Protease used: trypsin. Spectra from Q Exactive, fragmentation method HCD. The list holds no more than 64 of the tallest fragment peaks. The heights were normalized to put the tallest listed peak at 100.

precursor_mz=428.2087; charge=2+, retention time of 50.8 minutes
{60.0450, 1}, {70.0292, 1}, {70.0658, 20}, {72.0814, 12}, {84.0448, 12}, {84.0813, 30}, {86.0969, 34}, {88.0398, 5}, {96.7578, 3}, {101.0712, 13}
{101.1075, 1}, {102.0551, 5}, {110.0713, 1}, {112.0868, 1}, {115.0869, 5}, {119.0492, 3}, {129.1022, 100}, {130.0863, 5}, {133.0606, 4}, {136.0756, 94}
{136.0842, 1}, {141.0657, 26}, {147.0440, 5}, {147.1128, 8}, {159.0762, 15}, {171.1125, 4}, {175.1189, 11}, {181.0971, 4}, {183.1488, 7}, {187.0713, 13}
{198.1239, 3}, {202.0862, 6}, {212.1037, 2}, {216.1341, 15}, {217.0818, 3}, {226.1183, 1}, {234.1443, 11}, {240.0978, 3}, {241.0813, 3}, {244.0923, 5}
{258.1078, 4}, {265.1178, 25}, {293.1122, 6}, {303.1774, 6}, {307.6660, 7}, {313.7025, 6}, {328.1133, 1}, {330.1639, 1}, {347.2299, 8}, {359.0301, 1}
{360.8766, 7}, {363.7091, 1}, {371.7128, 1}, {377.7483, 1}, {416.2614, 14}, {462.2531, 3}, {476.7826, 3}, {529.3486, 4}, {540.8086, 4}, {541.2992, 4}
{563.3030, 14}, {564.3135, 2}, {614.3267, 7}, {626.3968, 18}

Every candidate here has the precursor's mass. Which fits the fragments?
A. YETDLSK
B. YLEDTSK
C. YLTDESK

Candidate A. Number of matched b and y ions: 6 for A, 2 for B and 2 for C.

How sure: secure, 98%
Ions assigned: 147.1128 y1, 234.1443 y2, 347.2299 y3, 462.2531 y4, 563.3030 y5, 293.1122 b2, 129.1022 y1-H2O, 130.0863 y1-NH3, 216.1341 y2-H2O, 265.1178 a2, 330.1639 int. TDL, 60.0450 imm. S, 84.0448 imm. E-H2O, 84.0813 imm. K-NH3, 86.0969 imm. L/I, 88.0398 imm. D, 101.1075 imm. K, 102.0551 imm. E, 136.0756 imm. Y